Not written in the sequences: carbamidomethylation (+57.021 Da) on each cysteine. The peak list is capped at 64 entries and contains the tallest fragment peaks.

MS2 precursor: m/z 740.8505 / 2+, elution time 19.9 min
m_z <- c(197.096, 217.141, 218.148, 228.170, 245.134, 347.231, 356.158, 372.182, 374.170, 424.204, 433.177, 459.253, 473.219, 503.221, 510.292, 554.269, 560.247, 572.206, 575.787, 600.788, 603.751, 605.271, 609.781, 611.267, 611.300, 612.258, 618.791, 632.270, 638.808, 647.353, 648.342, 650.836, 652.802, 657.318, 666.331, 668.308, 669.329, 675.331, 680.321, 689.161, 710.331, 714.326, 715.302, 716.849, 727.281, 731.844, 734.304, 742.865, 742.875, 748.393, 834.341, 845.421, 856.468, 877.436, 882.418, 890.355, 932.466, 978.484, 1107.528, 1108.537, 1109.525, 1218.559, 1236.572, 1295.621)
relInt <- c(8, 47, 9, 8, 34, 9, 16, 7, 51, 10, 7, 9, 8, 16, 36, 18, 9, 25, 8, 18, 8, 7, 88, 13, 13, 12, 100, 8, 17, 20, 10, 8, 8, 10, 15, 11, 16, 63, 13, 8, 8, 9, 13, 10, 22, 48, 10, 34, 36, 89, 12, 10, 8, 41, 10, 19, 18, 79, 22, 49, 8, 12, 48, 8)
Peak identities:
347.23  y3
510.29  y4
647.35  y5
748.39  y6
877.44  y7
978.48  y8
1107.53  y9
554.27  y9²⁺
1236.57  y10
618.79  y10²⁺
675.33  y11²⁺
245.13  b2
374.17  b3
503.22  b4
834.34  b7
611.27  b10²⁺
1218.56  y10-H2O
609.78  y10-H2O²⁺
666.33  y11-H2O²⁺
356.16  b3-H2O
715.30  b6-H2O
217.14  a2
731.84  precursor-H2O²⁺
Proposed sequence: MIEETETHYSLK 99%
Theoretical neutral mass: 1479.6915 Da
Error: -3.4 ppm
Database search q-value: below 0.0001
Neutral mass: 1479.686 Da
Order not fixed by the main ion series: L11-K12

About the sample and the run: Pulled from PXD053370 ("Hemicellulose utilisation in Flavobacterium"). The sample was prepared from Flavobacterium sp. F52. Proteolysis was carried out with trypsin. The mass spectrometer was Orbitrap Fusion.